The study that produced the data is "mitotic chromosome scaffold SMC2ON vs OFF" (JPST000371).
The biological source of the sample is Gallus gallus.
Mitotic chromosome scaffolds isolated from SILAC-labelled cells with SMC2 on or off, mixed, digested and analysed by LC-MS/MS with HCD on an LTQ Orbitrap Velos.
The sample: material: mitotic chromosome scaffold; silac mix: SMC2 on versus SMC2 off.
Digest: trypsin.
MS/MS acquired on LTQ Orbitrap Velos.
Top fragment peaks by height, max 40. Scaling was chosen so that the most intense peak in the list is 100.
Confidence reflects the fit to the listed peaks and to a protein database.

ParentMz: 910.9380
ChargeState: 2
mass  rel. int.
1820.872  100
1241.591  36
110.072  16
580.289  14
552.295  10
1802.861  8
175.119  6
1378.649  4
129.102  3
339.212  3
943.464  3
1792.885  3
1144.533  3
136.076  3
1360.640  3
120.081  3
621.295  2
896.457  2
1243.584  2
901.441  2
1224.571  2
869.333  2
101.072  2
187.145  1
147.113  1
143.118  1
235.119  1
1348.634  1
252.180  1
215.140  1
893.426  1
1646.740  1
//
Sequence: (-17.03)-QAFLHPGGSPNQLSNDR (prob. 0.90)
Modified residues: cyclisation to pyroglutamate on the N-terminus | Molecular formula: C78H117N25O26 | Calculated mass: 1819.8602 Da | Bond coverage: 5 of 16 | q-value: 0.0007 | Protein's organism: Gallus gallus | Residues the ladder does not order: Q1-L4, G7-S9, P10-D16
Fragment ions:
imm(Q)	101.072
imm(H)	110.072
imm(F)	120.081
y1	175.119
a5	552.295
b5	580.289
y12^2+	621.295
y8	943.464
y11	1144.533
y12-NH3	1224.571
y12	1241.591
y13-H2O	1360.640
y13	1378.649
precursor	1820.872